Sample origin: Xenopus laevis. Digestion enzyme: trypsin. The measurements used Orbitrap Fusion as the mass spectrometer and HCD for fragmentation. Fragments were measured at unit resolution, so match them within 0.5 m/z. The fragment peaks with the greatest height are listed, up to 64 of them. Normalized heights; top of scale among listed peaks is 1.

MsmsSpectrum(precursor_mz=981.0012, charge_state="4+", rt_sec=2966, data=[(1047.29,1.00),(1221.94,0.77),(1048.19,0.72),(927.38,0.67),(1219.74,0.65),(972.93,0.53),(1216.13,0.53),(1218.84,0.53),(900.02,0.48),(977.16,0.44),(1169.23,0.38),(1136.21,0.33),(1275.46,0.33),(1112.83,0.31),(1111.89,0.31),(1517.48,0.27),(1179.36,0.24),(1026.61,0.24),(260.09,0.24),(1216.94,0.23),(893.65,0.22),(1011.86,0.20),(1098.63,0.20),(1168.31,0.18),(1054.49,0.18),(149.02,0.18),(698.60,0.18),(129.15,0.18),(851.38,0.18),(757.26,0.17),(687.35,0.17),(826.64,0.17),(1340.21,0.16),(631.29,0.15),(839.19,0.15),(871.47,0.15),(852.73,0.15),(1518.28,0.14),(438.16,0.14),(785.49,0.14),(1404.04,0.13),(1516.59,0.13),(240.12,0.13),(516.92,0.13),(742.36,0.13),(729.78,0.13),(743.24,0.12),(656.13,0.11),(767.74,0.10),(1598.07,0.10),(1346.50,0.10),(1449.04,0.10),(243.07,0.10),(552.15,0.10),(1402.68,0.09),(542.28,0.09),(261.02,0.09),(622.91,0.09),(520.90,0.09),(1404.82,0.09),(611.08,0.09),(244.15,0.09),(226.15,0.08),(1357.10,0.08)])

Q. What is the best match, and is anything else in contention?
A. MQQENMKPQEQLTLEPYERDHAVVVGIYRPPPK, 0.99

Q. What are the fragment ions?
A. y1-H2O 129.15, y2-H2O 226.15, b2-NH3 243.07, b2 260.09, y4 438.16, b10 2+ 622.91, b5 631.29, y18 3+ 698.60, y6 757.26, b22 3+ 900.02, y8 927.38, y9 1026.61, y18 2+ 1047.29, y19 2+ 1111.89, y20 2+ 1168.31, y21 2+ 1218.84, y22 2+ 1275.46, b22-H2O 2+ 1340.21, y24 2+ 1404.04, y26 2+ 1516.59, b26-H2O 2+ 1517.48

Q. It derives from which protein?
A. rRNA 2'-O-methyltransferase fibrillarin (fbl, P22232), residues 288 to 320 (shared; other genes: 5).